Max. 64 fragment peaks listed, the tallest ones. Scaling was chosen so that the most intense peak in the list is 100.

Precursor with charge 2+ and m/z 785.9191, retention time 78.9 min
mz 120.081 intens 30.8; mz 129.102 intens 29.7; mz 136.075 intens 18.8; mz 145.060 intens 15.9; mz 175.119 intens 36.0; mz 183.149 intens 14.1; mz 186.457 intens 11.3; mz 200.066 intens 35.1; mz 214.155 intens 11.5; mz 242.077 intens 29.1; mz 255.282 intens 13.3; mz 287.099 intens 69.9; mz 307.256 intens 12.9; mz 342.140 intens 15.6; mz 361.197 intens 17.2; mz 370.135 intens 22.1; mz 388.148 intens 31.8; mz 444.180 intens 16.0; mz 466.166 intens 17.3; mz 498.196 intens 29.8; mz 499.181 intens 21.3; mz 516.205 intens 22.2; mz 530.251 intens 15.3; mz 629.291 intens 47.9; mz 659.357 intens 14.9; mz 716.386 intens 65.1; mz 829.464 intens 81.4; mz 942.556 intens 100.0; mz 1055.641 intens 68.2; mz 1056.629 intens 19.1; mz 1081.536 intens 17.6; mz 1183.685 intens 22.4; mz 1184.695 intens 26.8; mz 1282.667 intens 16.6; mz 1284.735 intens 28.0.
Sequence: [+57.0215]-DNTQLLINQLWR
Est. probability: 45%
Alternatives: D[+57.0215]NTQLLINQLWR (25%)
Peak identities (best match):
a1 145.06
y1 175.12
b2 287.10
y2 361.20
b3-H2O 370.14
b3 388.15
b4-H2O 498.20
b4-NH3 499.18
b4 516.21
b5 629.29
y5 716.39
y6 829.46
y7 942.56
y8 1055.64
y9 1183.69
y9 13C 1184.70
y10 1284.74

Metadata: The biological material was derived from Mus musculus. The sample: strain: C57BL/6; material: forebrain; time: postnatal day 0; genotype: Mettl14 conditional knockout (Nestin-Cre); treatment: Ythdf2 antibody pull-down; extract: co-immunoprecipitation, in-gel digest. The digestion used trypsin. Setup: Q Exactive Plus, HCD.